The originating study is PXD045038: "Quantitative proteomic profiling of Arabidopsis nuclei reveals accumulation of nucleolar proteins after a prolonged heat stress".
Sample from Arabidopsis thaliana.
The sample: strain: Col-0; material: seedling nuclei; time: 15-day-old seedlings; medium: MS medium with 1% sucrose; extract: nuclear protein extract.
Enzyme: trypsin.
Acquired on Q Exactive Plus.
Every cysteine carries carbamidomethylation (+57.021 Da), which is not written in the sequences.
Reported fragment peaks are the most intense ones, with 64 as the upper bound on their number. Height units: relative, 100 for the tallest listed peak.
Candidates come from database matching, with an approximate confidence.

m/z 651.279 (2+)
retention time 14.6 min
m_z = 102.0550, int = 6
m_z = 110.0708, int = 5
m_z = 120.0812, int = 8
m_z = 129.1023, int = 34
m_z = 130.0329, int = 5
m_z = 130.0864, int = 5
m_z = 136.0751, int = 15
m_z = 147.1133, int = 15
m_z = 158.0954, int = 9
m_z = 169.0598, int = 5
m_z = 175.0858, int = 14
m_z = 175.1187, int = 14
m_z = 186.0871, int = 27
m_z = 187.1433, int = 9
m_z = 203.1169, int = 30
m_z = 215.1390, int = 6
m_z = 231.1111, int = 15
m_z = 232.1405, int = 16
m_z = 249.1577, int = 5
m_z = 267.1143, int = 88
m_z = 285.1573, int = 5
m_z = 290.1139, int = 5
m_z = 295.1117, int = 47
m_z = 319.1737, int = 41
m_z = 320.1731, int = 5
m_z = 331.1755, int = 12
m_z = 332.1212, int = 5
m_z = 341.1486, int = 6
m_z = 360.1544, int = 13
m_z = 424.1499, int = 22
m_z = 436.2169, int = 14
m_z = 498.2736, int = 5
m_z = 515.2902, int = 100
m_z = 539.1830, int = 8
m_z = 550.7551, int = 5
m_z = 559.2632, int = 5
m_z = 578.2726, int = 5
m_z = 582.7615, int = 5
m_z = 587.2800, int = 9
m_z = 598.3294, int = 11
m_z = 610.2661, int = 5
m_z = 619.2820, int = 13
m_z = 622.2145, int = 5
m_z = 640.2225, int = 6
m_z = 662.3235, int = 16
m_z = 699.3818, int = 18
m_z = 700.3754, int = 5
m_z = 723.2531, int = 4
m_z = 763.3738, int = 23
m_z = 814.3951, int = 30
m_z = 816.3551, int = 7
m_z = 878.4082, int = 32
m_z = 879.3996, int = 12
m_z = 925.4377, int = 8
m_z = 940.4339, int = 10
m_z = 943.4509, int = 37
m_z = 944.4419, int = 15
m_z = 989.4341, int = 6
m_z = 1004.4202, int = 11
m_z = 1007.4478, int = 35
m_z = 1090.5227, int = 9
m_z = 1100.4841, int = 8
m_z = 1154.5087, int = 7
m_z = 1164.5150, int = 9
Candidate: M(+15.99)FEDTM(+15.99)PVSGR (prob. 99%)
Mods: oxidation on M1 and oxidation on M6 | Chemical formula: C53H84N14O20S2 | Calculated mass: 1300.5428 Da | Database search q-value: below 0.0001 | Observed mass: 1300.543 Da
Peak identities: 102.0550 immonium E | 120.0812 immonium F | 158.0954 y1-NH3 | 175.1187 y1 | 231.1111 b2-CH4SO | 232.1405 y2 | 267.1143 a2 | 295.1117 b2 | 319.1737 y3 | 360.1544 b3-CH4SO | 424.1499 b3 | 498.2736 y5-NH3 | 515.2902 y5 | 539.1830 b4 | 598.3294 y6-CH4SO | 619.2820 precursor-CH4SO²⁺ | 622.2145 b5-H2O | 640.2225 b5 | 662.3235 y6 | 699.3818 y7-CH4SO | 763.3738 y7 | 878.4082 y8 | 943.4509 y9-CH4SO | 989.4341 y9-H2O | 1007.4478 y9 | 1154.5087 y10